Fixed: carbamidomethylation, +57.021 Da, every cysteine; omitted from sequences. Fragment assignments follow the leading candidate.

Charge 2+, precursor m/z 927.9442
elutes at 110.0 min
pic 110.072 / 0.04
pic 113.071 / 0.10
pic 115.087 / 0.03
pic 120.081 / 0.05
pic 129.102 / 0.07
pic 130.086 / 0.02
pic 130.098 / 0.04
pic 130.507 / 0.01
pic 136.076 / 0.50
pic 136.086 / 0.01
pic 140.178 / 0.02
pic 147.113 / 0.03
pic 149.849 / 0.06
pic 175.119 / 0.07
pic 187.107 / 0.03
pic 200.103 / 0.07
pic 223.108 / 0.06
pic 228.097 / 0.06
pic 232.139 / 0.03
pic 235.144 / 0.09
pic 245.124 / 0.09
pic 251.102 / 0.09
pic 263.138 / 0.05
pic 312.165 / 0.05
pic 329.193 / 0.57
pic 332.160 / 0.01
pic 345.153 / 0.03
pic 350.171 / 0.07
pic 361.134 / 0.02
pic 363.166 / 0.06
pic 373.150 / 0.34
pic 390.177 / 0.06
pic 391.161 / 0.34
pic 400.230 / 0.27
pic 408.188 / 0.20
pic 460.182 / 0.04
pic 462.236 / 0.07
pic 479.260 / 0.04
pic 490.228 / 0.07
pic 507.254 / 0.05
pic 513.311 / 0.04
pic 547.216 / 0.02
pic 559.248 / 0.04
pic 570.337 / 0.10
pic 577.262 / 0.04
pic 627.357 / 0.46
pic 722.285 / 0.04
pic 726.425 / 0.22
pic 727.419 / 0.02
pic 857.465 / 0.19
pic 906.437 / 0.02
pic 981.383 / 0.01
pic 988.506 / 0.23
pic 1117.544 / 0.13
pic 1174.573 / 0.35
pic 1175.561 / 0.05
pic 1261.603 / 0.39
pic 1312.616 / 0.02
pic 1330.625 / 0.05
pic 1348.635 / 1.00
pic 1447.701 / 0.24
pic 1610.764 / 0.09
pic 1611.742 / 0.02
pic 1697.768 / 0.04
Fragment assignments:
y1 +R 175.12
y2 +G 232.14
y3 +P 329.19
y4 +A 400.23
y5 +L 513.31
y6 +G 570.34
y7 +G 627.36
y8 +V 726.43
y9 +M 857.47
y10 +M 988.51
y11 +E 1117.54
y12 +G 1174.57
y13 +S 1261.60
y14 +S 1348.64
y15 +V 1447.70
y16 +Y 1610.76
b2 +R[Deamidated]S 245.12
b3 +Y 408.19
b4 +V 507.25
y3-NH3 312.17
y14-H2O 1330.63
b2-NH3 228.10
b3-H2O 390.18
b3-NH3 391.16
b4-NH3 490.23
b5-NH3 577.26
a1 130.10
a4 479.26
internal VS 187.11
internal SY-CO 223.11
internal YV-CO 235.14
internal SY 251.10
internal YV 263.14
internal SYV-H2O 332.16
internal SYV 350.17
internal SSGE 361.13
Imm-Y 136.08
Candidate: R[Deamidated]SYVSSGEMMVGGLAPGR
ID confidence: 90%
Mods: citrullination on R1; Elemental formula: C77H127N23O26S2; Calculated mass: 1853.8764 Da; Share of listed intensity explained: 83%; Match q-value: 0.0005; Residues whose order the peaks leave open: R1-S2

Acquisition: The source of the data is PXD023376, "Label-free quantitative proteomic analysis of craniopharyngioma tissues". Sample from Homo sapiens. Sample details: material: tumor tissue; clinical group: adamantinomatous craniopharyngioma. Digestion of the proteins employed trypsin. MS2 spectra: HCD, acquired on Q Exactive Plus.